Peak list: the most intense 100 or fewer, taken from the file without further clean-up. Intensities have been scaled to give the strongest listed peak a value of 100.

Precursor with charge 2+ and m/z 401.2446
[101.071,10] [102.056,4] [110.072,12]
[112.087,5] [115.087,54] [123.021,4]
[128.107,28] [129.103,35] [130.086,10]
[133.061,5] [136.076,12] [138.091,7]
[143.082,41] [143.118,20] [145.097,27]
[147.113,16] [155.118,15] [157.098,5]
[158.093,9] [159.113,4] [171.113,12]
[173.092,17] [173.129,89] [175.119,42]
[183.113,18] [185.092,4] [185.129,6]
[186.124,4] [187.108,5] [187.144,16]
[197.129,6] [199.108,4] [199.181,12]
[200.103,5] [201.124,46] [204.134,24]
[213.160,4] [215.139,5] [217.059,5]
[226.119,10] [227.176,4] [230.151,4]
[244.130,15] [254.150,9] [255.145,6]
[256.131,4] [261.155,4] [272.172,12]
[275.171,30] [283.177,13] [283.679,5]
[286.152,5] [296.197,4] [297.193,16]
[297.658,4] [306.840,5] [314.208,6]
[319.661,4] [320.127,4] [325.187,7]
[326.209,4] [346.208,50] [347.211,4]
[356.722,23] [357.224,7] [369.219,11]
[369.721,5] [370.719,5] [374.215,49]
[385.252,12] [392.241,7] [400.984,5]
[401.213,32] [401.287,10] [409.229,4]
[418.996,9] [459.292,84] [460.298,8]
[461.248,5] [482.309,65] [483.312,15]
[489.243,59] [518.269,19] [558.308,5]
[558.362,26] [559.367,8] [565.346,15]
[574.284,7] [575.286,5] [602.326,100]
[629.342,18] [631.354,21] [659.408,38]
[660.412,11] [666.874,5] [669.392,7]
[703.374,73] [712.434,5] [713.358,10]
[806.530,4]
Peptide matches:
* AATVIAAGK [very high]
Modifications: none
Elemental formula: C35H64N10O11
Mass error: -1.2 ppm
Share of listed intensity explained: 32%
Backbone bonds with an ion: 7 of 8
Protein match: Conserved protein (Rv3688c, I6X831)
Protein positions: 132-140
Precursor neutral mass: 800.475 Da
Fragment annotation:
| m/z | ion |
|---|---|
| 115.087 | a2 |
| 129.103 | y1-H2O |
| 130.086 | y1-NH3 |
| 143.082 | b2 |
| 147.113 | y1 |
| 186.124 | y2-H2O |
| 187.108 | y2-NH3 |
| 200.103 | int. AAG |
| 204.134 | y2 |
| 226.119 | b3-H2O |
| 230.151 | y5 2+ |
| 244.130 | b3 |
| 275.171 | y3 |
| 296.197 | int. TVI-H2O |
| 314.208 | int. TVI |
| 325.187 | b4-H2O |
| 346.208 | y4 |
| 347.211 | y4 13C |
| 356.722 | y8-H2O 2+ |
| 357.224 | y8-H2O 2+ 13C |
| 392.241 | p-H2O 2+ |
| 459.292 | y5 |
| 460.298 | y5 13C |
| 558.362 | y6 |
| 559.367 | y6 13C |
| 659.408 | y7 |
| 660.412 | y7 13C |
| 712.434 | y8-H2O |

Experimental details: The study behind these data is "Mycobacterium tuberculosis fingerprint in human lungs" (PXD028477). The study covers Homo sapiens and Mycobacterium tuberculosis H37Rv. Sample details: material: exhaled breath condensate; extract: total protein, trypsin digest. Proteins were subjected to digestion with trypsin. Instrument of acquisition: Q Exactive HF-X.